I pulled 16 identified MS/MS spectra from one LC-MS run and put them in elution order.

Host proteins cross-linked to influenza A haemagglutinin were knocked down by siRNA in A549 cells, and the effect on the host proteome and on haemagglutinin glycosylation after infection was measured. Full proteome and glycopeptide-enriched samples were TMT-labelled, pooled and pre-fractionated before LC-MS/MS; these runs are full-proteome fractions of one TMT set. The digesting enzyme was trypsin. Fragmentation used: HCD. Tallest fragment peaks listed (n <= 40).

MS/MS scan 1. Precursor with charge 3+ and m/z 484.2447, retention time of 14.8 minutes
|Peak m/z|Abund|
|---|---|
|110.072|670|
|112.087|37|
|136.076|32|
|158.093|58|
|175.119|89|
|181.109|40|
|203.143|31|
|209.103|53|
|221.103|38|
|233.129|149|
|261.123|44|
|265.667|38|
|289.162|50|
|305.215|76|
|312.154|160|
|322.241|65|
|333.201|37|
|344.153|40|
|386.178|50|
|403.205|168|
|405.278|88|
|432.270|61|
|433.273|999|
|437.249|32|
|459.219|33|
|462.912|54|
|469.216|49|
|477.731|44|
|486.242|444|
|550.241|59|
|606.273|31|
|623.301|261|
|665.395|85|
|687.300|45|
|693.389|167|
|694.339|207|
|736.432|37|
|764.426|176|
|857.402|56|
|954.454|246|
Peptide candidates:
  [+304.2071]-QPYAHM[+15.9949]NGGR (prob. 99%)
Interpreted peaks: imm. H (110.072), imm. R-NH3 (112.087), imm. Y (136.076), y1-NH3 (158.093), y1 (175.119), internal AH-CO (181.109), internal AH (209.103), internal PY-CO (233.129), internal PY (261.123), y3 (289.162), whole tag (305.215), y6-CH4SO++ (312.154), y6++ (344.153), y4-NH3 (386.178), y4 (403.205), a1 (405.278), b1 (433.273), p-CH4SO+++ (462.912), internal PYAH (469.216), y5-CH4SO (486.242), y5 (550.241), y6-CH4SO (623.301), a3 (665.395), y6 (687.300), b3 (693.389), y7-CH4SO (694.339), a4 (736.432), b4 (764.426), y8-CH4SO (857.402), y9-CH4SO (954.454)

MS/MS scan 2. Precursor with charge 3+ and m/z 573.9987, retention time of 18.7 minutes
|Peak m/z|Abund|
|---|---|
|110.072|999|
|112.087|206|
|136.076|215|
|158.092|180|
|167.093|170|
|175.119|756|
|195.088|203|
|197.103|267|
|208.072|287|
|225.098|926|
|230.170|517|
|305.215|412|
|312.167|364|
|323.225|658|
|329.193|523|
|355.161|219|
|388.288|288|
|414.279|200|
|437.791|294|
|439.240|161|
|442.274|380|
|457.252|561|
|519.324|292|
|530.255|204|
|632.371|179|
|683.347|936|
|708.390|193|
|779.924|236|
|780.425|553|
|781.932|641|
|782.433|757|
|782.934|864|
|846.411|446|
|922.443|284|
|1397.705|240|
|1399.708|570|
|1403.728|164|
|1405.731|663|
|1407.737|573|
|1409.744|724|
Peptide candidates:
  [+304.2071]-HK[+304.2071]YPEQPGR (prob. 99%)
Interpreted peaks: imm. H (110.072), imm. R-NH3 (112.087), imm. Y (136.076), y1-NH3 (158.092), y1 (175.119), whole tag (305.215), y3-NH3 (312.167), y3 (329.193), internal PEQ (355.161), a1 (414.279), b2++ (437.791), y4-H2O (439.240), b1 (442.274), y4 (457.252), b3++ (519.324), b5++ (632.371), y6 (683.347), y7 (846.411)

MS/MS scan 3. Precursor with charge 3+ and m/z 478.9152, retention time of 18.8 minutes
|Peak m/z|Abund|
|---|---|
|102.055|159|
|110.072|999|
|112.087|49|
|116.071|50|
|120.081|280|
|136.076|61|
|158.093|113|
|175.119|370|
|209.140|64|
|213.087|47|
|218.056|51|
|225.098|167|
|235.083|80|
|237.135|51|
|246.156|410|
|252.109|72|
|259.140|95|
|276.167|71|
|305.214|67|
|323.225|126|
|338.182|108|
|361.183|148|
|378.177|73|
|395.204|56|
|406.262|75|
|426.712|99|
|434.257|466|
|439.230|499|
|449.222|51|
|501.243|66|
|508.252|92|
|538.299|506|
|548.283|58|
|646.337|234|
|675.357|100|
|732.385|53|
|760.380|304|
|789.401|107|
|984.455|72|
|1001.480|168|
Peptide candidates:
  [+304.2071]-EPDNHVYTR (prob. 99%)
Interpreted peaks: imm. E (102.055), imm. H (110.072), imm. R-NH3 (112.087), imm. Y (136.076), y1-NH3 (158.093), y1 (175.119), internal HV-CO (209.140), internal PD (213.087), internal HV (237.135), internal NH (252.109), y2-NH3 (259.140), y2 (276.167), whole tag (305.214), y5++ (338.182), y6++ (395.204), a1 (406.262), b1 (434.257), y3 (439.230), b5++ (449.222), y8++ (501.243), y4 (538.299), b3 (646.337), y5 (675.357), a4 (732.385), b4 (760.380), y6 (789.401), y8-NH3 (984.455), y8 (1001.480)

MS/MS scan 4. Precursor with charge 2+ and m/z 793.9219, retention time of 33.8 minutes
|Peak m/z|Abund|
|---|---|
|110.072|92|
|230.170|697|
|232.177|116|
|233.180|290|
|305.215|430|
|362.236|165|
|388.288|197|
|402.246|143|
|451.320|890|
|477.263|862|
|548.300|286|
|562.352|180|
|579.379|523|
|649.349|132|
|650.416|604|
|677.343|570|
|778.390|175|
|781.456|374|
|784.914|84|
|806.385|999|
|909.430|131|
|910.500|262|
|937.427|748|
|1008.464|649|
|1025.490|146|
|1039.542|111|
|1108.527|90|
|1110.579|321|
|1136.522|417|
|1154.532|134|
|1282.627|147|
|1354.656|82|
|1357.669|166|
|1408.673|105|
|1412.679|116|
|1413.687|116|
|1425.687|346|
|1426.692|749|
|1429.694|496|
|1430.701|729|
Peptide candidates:
  [+304.2071]-GDAEEMAQK[+304.2071] (prob. 99%)
Interpreted peaks: whole tag (305.215), b1 (362.236), y1 (451.320), b2 (477.263), b3 (548.300), y2-NH3 (562.352), y2 (579.379), a4 (649.349), y3 (650.416), b4 (677.343), a5 (778.390), y4 (781.456), p-H2O++ (784.914), b5 (806.385), a6 (909.430), y5 (910.500), b6 (937.427), b7 (1008.464), y6 (1039.542), a8 (1108.527), y7 (1110.579), b8 (1136.522)

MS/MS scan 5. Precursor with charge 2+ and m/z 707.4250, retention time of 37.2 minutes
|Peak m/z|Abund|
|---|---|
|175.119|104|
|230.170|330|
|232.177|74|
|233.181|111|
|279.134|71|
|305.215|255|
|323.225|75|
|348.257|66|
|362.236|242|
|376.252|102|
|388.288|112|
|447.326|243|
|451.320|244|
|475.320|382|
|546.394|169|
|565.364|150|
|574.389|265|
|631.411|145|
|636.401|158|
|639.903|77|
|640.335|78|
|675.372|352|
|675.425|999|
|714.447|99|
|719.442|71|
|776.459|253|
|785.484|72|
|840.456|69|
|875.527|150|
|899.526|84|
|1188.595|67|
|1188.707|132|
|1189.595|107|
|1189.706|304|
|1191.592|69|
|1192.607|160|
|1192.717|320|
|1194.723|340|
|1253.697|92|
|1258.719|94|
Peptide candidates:
  [+304.2071]-GVLGM[+15.9949]ANK[+304.2071] (prob. 95%)
Interpreted peaks: whole tag (305.215), b1 (362.236), y1 (451.320), a3 (546.394), y2 (565.364), b3 (574.389), b4 (631.411), y3 (636.401), p-CH4SO++ (675.425), b5-CH4SO (714.447), y4-CH4SO (719.442), y5-CH4SO (776.459), b6-CH4SO (785.484), y5 (840.456), b7-CH4SO (899.526)

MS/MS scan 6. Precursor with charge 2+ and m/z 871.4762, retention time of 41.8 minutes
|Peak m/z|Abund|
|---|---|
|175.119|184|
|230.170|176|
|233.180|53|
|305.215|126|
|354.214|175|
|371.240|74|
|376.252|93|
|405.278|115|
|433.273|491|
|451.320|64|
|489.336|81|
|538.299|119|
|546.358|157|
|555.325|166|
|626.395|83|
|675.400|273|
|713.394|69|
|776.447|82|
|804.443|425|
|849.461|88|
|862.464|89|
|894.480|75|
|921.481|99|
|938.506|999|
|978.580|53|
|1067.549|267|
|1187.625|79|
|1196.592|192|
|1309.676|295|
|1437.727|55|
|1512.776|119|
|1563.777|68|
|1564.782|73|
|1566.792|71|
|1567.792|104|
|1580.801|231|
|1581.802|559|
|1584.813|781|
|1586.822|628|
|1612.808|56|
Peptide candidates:
  [+304.2071]-QLEEPGAGTPSPVR (prob. 99%)
Interpreted peaks: y1 (175.119), whole tag (305.215), y3-NH3 (354.214), y3 (371.240), a1 (405.278), b1 (433.273), y5-NH3 (538.299), b2 (546.358), y5 (555.325), b3 (675.400), y7 (713.394), a4 (776.447), b4 (804.443), p-H2O++ (862.464), y10-NH3 (921.481), y10 (938.506), y11 (1067.549), b9 (1187.625), y12 (1196.592), y13 (1309.676)

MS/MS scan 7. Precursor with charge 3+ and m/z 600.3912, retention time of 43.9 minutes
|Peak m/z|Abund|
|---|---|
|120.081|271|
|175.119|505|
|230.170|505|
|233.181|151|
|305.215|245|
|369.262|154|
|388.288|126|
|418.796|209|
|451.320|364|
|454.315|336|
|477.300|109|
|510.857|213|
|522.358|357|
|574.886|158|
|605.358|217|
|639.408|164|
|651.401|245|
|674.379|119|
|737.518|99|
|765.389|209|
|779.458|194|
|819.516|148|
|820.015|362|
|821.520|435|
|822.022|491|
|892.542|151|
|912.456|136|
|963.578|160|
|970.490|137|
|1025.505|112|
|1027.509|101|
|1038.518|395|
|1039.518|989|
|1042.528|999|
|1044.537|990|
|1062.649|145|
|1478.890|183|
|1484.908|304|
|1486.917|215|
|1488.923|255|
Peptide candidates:
  [+304.2071]-K[+304.2071]VALQEAK[+304.2071] (prob. 99%)
Interpreted peaks: whole tag (305.215), b1++ (369.262), b2++ (418.796), y1 (451.320), b3++ (454.315), b4++ (510.857), y2 (522.358), b5++ (574.886), b6++ (639.408), y3 (651.401), b1 (737.518), y4 (779.458), y5 (892.542), y6 (963.578), y7 (1062.649)

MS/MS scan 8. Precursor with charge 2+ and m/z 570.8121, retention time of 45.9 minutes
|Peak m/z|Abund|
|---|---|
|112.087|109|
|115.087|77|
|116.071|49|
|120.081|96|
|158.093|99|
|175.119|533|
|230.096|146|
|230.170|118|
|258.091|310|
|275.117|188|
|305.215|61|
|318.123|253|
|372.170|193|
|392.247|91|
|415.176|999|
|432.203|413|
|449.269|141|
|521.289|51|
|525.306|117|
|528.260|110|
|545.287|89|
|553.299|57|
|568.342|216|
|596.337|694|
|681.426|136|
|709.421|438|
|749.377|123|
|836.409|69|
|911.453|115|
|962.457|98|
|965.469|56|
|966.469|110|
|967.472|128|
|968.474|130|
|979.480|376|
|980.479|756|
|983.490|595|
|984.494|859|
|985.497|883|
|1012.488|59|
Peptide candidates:
  [+304.2071]-SGFLPC[+57.0215]R (prob. 99%)
Interpreted peaks: imm. R-NH3 (112.087), imm. F (120.081), y1-NH3 (158.093), y1 (175.119), internal PC[+57.0215]-CO (230.096), internal PC[+57.0215] (258.091), whole tag (305.215), y2-NH3 (318.123), b1 (392.247), y3-NH3 (415.176), y3 (432.203), b2 (449.269), y4-NH3 (528.260), y4 (545.287), a3 (568.342), b3 (596.337), a4 (681.426), b4 (709.421), y6 (749.377)

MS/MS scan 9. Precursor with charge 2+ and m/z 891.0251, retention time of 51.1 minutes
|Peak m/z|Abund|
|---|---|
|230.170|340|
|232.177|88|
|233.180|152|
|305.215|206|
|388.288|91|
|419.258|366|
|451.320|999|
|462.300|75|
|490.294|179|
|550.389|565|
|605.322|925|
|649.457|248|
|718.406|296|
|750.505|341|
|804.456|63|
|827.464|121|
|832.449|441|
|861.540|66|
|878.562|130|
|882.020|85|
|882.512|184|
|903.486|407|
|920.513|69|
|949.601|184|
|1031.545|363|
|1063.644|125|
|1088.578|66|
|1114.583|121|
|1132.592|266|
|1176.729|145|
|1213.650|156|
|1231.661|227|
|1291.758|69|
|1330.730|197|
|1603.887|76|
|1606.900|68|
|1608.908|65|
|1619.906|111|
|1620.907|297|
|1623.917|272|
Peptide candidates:
  [+304.2071]-NADLNAQTVVK[+304.2071] (prob. 99%)
Interpreted peaks: whole tag (305.215), b1 (419.258), y1 (451.320), a2 (462.300), b2 (490.294), y2 (550.389), b3 (605.322), y3 (649.457), b4 (718.406), y4 (750.505), a5 (804.456), b5 (832.449), y5-NH3 (861.540), y5 (878.562), p-H2O++ (882.020), p-NH3++ (882.512), b6 (903.486), y6 (949.601), b7 (1031.545), y7 (1063.644), b8-H2O (1114.583), b8 (1132.592), y8 (1176.729), b9-H2O (1213.650), b9 (1231.661), y9 (1291.758), b10 (1330.730)

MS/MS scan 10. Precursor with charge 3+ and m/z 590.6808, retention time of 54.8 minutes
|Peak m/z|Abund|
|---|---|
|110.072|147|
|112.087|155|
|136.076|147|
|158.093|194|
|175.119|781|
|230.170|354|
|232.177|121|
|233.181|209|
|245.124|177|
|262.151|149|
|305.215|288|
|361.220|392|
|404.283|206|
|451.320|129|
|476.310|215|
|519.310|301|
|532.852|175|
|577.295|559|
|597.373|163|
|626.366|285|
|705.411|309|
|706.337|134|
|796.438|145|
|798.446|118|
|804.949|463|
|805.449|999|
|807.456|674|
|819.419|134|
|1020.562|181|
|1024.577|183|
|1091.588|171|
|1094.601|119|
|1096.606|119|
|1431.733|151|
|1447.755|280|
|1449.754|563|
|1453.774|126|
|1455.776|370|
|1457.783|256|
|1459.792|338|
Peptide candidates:
  [+304.2071]-VDK[+304.2071]LESEVSR (prob. 99%)
Interpreted peaks: imm. R-NH3 (112.087), y1-NH3 (158.093), y1 (175.119), y2-NH3 (245.124), y2 (262.151), whole tag (305.215), y3 (361.220), b1 (404.283), b3++ (476.310), b2 (519.310), b4++ (532.852), y5 (577.295), b5++ (597.373), y8++ (626.366), b7++ (705.411), y6 (706.337), y7 (819.419)

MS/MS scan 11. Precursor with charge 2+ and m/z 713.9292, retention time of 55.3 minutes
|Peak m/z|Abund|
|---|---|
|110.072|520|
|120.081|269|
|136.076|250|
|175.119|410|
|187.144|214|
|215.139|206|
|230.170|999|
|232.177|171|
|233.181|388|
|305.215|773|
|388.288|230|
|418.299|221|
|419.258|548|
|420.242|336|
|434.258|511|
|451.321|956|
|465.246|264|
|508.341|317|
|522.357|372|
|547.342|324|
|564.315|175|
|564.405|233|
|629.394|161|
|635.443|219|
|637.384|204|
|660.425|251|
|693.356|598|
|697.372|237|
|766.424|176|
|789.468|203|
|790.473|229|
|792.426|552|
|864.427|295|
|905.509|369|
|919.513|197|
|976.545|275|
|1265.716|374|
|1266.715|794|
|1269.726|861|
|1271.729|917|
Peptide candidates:
  [+304.2071]-C[+57.0215]VEVIAK[+304.2071] (prob. 90%)
Interpreted peaks: whole tag (305.215), y1 (451.321), b1 (465.246), y2 (522.357), b2 (564.315), y3 (635.443), b3 (693.356), b4 (792.426), b5 (905.509), b6 (976.545)

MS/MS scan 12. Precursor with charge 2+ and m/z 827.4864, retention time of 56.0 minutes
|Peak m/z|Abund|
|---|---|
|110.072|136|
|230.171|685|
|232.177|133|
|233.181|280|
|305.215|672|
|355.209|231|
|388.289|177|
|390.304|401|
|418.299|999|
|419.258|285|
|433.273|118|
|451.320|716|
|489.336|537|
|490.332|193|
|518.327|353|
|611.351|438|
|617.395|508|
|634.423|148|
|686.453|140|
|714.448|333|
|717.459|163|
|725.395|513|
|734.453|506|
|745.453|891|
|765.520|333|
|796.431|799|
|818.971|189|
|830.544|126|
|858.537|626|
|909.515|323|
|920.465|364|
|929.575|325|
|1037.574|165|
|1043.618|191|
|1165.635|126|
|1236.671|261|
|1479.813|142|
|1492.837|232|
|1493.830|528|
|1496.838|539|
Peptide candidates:
  [+304.2071]-LAQQIANC[+57.0215]K[+304.2071] (prob. 99%)
Interpreted peaks: whole tag (305.215), a1 (390.304), b1 (418.299), y1 (451.320), b2 (489.336), y2 (611.351), b3 (617.395), a4 (717.459), y3 (725.395), b4 (745.453), y4 (796.431), p-NH3++ (818.971), a5 (830.544), b5 (858.537), y5 (909.515), b6 (929.575), y6 (1037.574), b7 (1043.618), y7 (1165.635), y8 (1236.671)

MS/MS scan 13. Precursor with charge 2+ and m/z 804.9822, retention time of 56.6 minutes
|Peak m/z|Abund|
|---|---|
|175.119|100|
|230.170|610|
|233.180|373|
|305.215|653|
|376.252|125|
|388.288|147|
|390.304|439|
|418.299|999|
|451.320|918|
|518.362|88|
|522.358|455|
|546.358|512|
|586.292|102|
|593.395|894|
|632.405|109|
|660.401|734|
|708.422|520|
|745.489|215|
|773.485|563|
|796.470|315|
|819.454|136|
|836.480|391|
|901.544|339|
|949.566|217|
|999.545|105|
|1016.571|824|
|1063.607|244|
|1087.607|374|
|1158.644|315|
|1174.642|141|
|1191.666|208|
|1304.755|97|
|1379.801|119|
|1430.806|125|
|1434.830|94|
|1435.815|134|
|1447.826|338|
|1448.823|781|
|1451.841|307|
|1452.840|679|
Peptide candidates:
  [+304.2071]-LQNLQDAAK[+304.2071] (prob. 99%)
Interpreted peaks: whole tag (305.215), a1 (390.304), b1 (418.299), y1 (451.320), a2 (518.362), y2 (522.358), b2 (546.358), y3 (593.395), a3 (632.405), b3 (660.401), y4 (708.422), a4 (745.489), b4 (773.485), p-NH3++ (796.470), y5-NH3 (819.454), y5 (836.480), b5 (901.544), y6 (949.566), b6-NH3 (999.545), b6 (1016.571), y7 (1063.607), b7 (1087.607), b8 (1158.644), y8-NH3 (1174.642), y8 (1191.666)

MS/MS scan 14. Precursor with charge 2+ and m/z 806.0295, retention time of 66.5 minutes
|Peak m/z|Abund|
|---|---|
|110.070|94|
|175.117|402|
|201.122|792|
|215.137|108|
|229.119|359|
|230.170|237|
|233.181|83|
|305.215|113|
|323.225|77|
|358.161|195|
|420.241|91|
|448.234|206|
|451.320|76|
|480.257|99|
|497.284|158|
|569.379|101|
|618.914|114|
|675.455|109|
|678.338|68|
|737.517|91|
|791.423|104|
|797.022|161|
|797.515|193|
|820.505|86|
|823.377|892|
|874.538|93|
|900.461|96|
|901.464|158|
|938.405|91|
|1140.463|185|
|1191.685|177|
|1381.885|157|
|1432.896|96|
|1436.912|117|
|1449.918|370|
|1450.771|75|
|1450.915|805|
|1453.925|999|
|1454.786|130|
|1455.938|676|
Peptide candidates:
  [+304.2071]-K[+304.2071]VTLSVLSR (prob. 90%)
Interpreted peaks: y1 (175.117), whole tag (305.215), b5++ (569.379), b6++ (618.914), b7++ (675.455), b1 (737.517), p-H2O++ (797.022), p-NH3++ (797.515), y8 (874.538)

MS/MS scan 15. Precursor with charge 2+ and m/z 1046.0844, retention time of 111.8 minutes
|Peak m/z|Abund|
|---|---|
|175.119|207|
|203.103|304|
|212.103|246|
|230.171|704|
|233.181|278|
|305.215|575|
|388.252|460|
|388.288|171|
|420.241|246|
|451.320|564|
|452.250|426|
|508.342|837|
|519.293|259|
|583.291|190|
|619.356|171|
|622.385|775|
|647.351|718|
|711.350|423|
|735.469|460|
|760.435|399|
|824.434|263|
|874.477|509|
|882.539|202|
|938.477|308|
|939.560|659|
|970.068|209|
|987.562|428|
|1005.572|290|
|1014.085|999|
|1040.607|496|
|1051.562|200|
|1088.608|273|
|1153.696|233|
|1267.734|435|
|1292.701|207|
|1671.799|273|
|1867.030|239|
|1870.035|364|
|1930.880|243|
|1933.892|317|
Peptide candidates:
  [+304.2071]-M[+15.9949]MQINLTGFLNGK[+304.2071] (prob. 98%)
Interpreted peaks: whole tag (305.215), y1 (451.320), b1 (452.250), y2 (508.342), b2-CH4SO (519.293), b2 (583.291), y3 (622.385), b3-CH4SO (647.351), b3 (711.350), y4 (735.469), b4-CH4SO (760.435), b4 (824.434), b5-CH4SO (874.477), y5 (882.539), b5 (938.477), y6 (939.560), b6-CH4SO (987.562), p-CH4SO++ (1014.085), y7 (1040.607), b6 (1051.562), b7-CH4SO (1088.608), y8 (1153.696), y9 (1267.734), b9-CH4SO (1292.701)

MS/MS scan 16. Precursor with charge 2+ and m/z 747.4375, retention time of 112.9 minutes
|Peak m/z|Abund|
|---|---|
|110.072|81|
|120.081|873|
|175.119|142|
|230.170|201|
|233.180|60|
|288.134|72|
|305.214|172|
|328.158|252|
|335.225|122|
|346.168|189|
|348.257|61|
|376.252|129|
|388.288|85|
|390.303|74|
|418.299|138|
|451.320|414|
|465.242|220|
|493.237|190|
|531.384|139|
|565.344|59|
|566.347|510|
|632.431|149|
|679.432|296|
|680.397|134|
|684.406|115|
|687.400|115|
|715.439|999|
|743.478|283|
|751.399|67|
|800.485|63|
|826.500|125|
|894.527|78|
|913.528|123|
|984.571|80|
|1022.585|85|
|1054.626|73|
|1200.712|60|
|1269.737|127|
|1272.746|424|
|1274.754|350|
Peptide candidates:
  [+304.2071]-ALM[+15.9949]DLLQLTR (prob. 90%)
Interpreted peaks: y1 (175.119), whole tag (305.214), a1 (348.257), b1 (376.252), b4-CH4SO (687.400), p-CH4SO++ (715.439), y6 (743.478), b4 (751.399), b5-CH4SO (800.485), y9-CH4SO (1054.626), b8-H2O (1200.712)